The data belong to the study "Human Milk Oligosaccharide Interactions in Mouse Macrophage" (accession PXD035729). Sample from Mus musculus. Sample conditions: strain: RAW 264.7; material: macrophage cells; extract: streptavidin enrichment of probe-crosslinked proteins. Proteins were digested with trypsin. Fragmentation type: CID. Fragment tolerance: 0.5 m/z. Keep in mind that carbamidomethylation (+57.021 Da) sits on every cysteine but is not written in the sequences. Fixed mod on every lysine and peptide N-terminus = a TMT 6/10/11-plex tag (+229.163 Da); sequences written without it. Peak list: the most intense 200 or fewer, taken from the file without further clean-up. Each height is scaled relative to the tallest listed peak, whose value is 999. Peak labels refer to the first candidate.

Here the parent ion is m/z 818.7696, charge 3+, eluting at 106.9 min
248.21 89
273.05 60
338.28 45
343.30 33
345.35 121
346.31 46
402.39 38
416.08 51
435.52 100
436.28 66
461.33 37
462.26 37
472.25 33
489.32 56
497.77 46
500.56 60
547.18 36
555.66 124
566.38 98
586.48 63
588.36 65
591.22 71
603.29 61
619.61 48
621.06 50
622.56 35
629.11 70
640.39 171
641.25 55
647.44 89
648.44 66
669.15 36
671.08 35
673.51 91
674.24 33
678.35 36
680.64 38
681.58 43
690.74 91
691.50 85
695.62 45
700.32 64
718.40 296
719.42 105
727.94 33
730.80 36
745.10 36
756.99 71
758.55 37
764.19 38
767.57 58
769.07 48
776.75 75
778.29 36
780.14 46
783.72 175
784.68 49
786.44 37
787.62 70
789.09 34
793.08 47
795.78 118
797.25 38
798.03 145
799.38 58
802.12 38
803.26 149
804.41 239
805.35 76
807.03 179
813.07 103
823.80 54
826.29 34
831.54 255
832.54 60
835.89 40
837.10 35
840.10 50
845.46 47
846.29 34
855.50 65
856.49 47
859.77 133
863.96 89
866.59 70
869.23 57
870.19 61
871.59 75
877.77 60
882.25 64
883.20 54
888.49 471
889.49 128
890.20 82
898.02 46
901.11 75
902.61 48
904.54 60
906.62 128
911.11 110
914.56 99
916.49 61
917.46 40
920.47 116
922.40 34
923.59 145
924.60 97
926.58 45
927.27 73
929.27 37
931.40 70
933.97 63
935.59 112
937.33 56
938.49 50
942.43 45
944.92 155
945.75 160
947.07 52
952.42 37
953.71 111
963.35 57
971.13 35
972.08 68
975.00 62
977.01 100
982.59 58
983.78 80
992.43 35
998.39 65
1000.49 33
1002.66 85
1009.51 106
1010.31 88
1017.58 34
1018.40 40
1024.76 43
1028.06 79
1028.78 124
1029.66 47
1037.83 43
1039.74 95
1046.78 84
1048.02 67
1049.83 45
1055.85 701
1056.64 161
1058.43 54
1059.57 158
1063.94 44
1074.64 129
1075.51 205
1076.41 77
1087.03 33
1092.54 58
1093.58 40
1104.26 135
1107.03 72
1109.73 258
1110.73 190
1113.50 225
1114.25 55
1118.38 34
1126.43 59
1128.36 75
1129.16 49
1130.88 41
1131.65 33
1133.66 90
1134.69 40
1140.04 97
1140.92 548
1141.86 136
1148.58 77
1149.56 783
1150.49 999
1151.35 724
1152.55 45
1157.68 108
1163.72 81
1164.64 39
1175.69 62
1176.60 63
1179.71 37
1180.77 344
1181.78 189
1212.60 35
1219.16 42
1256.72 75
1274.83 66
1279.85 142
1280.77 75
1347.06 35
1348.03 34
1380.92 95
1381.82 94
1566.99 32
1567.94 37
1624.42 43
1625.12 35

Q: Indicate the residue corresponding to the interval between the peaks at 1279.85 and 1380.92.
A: They sit 101.07 apart, and that matches threonine (T) (residue mass 101.05).

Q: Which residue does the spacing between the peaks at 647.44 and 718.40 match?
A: Here the gap is 70.96, a match for alanine (A) with its residue mass of 71.04.

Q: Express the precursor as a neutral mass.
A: By the relation M = (m/z − 1.00728) × 3, M is 2453.287 Da.

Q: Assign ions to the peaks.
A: 338.28 y2 | 566.38 y4 | 923.59 y5 | 1109.73 y6 | 1180.77 y7 | 1279.85 y8 | 640.39 y8^2+ | 1380.92 y9 | 1566.99 y10 | 983.78 y15^2+ | 1055.85 y17^2+ | 345.35 b1 | 402.39 b2 | 489.32 b3 | 647.44 b5 | 718.40 b6 | 831.54 b7 | 888.49 b8 | 1074.64 b9 | 1175.69 b10 | 673.51 b12^2+ | 1140.92 b17^2+ | 1163.72 y7-17 | 1046.78 y17-18^2+ | 1157.68 b10-18 | 719.42 b6 isotope | 832.54 b7 isotope | 889.49 b8 isotope | 924.60 y5 isotope | 1110.73 y6 isotope | 1164.64 y7-17 isotope | 1181.78 y7 isotope | 1280.77 y8 isotope | 1381.82 y9 isotope | 1567.94 y10 isotope

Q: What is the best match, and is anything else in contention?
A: DGSGTALGWTVAWKNNYR
Probability correct: 99%
Lower-ranked matches: none

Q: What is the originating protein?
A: Streptavidin (P22629, Streptomyces avidinii), residues 91 to 108.

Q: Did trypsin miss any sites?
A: The enzyme failed to cut after K14, giving a count of 1.

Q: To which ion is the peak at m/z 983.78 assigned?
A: Peak at m/z 983.78, assigned y15^2+: the last 15 residues (GTALGWTVAWKNNYR), charge 2+.

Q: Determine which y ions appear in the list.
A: y2, y4, y5, y6, y7, y8, y9, y10, y15 and y17.